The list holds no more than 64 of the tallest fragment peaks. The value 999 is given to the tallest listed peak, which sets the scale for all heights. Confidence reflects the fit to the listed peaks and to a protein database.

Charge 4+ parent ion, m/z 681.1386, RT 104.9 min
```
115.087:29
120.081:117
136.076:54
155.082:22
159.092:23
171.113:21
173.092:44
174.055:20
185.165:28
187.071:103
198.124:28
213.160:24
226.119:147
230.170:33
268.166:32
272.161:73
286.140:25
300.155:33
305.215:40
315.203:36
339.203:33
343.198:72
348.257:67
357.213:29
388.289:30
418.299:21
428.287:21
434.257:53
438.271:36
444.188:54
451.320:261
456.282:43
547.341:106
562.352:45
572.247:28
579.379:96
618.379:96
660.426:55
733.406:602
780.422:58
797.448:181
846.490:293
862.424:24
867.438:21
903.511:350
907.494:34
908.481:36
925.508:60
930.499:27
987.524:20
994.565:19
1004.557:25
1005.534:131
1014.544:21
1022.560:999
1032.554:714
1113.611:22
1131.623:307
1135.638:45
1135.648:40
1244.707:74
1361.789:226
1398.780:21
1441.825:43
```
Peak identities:
451.320	y1
579.379	y2
797.448	y3
925.508	y4
1022.560	y5
1135.648	y6
434.257	b1
547.341	b2
618.379	b3
733.406	b4
846.490	b5
903.511	b6
1032.554	b7
1131.623	b8
1244.707	b9
562.352	y2-NH3
780.422	y3-NH3
907.494	y4-H2O
908.481	y4-NH3
1005.534	y5-NH3
1135.638	y18-H2O++
1014.544	b7-H2O
1113.611	b8-H2O
1398.780	b11-H2O
1004.557	a7
155.082	internal-AT-H2O
171.113	internal-LG
173.092	internal-AT
185.165	internal-VL-CO
187.071	internal-AD
198.124	internal-PQ-CO
213.160	internal-VL
226.119	internal-PQ
272.161	internal-TAV
286.140	internal-DLG
300.155	internal-IAD
339.203	internal-IPQ
343.198	internal-ATAV
357.213	internal-LATA
438.271	internal-VIPQ
444.188	internal-PQW(+31.99)
572.247	internal-PQW(+31.99)Q
159.092	Imm-W
305.215	whole tag
Best hit: (+304.21)-EIADLGEVLATAVIPQW(+31.99)QK(+304.21)
Chance of being right: 90%
Mods: a TMTpro tag on the N-terminus, dioxidation on W17 and a TMTpro tag on K19 | Formula: C111[13C]14H203N25[15N]4O37 | Monoisotopic mass: 2720.5246 Da | Source protein: Alanine--tRNA ligase, cytoplasmic (Aars1, P50475) | Residues: 794-812 | Species: Rattus norvegicus

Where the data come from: The sample was obtained from Rattus norvegicus. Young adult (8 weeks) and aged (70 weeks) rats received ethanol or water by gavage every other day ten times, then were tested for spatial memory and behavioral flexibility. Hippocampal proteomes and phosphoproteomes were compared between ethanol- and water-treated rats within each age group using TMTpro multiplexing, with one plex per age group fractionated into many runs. Sample details: material: hippocampus; time: young adult (8 weeks old at start); tmt mix: ethanol gavage and water gavage rats; fraction: 11. Proteins were digested with trypsin. Instrument | Q Exactive HF.